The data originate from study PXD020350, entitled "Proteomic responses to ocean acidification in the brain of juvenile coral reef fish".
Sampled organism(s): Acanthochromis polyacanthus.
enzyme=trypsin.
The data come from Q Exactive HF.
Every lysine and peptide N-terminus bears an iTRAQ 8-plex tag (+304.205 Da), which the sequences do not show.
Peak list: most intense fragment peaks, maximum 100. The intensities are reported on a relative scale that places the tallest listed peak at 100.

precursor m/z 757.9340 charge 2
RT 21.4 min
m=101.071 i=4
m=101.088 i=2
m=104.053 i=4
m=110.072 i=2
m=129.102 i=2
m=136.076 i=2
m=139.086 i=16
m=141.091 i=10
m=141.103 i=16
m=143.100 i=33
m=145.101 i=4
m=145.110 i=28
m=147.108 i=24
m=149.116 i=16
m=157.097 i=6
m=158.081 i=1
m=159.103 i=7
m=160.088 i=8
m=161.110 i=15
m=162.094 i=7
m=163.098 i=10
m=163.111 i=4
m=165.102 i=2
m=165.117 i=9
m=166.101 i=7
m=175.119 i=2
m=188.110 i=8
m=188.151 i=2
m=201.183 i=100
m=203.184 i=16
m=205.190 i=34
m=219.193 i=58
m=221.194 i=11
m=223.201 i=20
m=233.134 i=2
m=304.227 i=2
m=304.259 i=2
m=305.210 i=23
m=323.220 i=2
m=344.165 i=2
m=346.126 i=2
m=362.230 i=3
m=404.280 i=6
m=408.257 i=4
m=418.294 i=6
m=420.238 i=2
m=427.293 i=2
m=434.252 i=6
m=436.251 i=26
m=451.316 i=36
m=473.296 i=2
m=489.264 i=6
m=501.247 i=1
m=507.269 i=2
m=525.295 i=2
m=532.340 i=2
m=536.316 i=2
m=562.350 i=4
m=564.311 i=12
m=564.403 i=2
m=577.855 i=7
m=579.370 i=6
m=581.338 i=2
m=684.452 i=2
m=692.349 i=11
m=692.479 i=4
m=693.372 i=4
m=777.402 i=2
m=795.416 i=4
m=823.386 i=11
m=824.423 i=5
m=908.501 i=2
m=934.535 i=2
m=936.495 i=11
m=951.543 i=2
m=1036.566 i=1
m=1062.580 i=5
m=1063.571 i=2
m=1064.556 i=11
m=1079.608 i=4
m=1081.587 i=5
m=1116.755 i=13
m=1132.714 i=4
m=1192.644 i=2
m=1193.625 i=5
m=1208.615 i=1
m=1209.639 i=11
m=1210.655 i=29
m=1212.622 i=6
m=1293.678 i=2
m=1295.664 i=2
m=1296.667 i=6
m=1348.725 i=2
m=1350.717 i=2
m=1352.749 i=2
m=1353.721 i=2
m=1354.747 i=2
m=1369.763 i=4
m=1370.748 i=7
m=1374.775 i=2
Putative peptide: MQQMLQK (prob. 75%)
Precursor neutral mass: 1513.853 Da
Fragment assignments: 101.071 is Imm-Q, 104.053 is Imm-M, 305.210 is intact tag, 408.257 is a1, 436.251 is b1, 451.316 is y1, 536.316 is a2, 562.350 is y2-NH3, 564.311 is b2, 579.370 is y2, 908.501 is a5, 934.535 is y5-NH3, 936.495 is b5, 951.543 is y5, 1062.580 is y6-NH3, 1064.556 is b6, 1079.608 is y6